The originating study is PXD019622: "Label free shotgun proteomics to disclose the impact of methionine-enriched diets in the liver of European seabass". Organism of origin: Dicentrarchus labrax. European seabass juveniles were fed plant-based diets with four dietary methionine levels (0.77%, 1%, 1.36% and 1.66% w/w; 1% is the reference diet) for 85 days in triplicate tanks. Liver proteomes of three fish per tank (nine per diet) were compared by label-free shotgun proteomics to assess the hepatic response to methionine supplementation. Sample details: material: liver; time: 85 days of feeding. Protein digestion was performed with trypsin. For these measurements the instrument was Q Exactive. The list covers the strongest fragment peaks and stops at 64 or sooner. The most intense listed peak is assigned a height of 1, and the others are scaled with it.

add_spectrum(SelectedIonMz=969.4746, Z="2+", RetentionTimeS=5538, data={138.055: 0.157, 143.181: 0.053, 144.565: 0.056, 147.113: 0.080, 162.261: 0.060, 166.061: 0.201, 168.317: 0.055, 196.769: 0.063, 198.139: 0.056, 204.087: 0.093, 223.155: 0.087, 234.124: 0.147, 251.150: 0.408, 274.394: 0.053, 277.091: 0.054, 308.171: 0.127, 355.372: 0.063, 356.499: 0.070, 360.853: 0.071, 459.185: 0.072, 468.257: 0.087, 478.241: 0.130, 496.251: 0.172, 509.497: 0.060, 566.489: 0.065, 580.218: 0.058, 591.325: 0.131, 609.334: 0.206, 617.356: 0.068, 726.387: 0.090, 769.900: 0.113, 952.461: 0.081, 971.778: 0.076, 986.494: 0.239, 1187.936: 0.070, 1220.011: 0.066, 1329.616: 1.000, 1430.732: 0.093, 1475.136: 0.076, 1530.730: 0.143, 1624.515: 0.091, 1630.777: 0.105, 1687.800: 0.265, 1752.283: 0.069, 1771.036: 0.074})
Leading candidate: IHGTSIPMDGEYLTFTR, 90%
Mods: none; Theoretical neutral mass: 1936.9353 Da; Mass error: -0.3 ppm; Matched intensity: 54%; Backbone bonds with an ion: 5 of 16; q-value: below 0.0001; Neutral mass: 1936.935 Da
Fragment matches: a2 at 223.155, b2 at 251.150, b3 at 308.171, a5 at 468.257, b5-H2O at 478.241, b5 at 496.251, b6-H2O at 591.325, b6 at 609.334, b9 at 952.461, y8 at 986.494, y11 at 1329.616, y14 at 1630.777, y15 at 1687.800